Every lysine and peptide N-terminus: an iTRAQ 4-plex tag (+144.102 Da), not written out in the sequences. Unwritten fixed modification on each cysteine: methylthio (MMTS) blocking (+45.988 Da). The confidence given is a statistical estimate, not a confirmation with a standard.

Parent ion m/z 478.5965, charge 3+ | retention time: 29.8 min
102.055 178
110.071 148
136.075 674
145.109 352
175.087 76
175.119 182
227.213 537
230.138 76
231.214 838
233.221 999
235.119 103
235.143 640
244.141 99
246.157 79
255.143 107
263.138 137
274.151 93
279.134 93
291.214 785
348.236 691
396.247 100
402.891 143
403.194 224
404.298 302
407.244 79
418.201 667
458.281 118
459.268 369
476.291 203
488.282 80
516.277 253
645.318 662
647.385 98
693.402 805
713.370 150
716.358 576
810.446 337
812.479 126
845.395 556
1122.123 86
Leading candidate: EELEAELQGK - 50%; else EEIEAELQGK - 50%
The sequence fits with Ile and with Leu.
Peak identities under the best match:
| m/z | ion |
|---|---|
| 291.214 | y1 |
| 348.236 | y2 |
| 476.291 | y3 |
| 274.151 | b1 |
| 403.194 | b2 |
| 516.277 | b3 |
| 645.318 | b4 |
| 716.358 | b5 |
| 845.395 | b6 |
| 458.281 | y3-H2O |
| 459.268 | y3-NH3 |
| 230.138 | y3-NH3^2 |
| 246.157 | a1 |
| 488.282 | a3 |
| 102.055 | E immonium |
| 145.109 | whole tag |

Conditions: Organisms in this study: Triticum aestivum and Triticum turgidum subsp. durum. Sample conditions: material: wholemeal flour (grain); extract: total extractable protein (50% 1-propanol, Tris-HCl, DTT), tryptic peptides; itraq mix: control cultivar (114, 116) and ATI-silenced line (115, 117). Proteins were proteolysed with trypsin. Acquisition instrument: Q Exactive HF.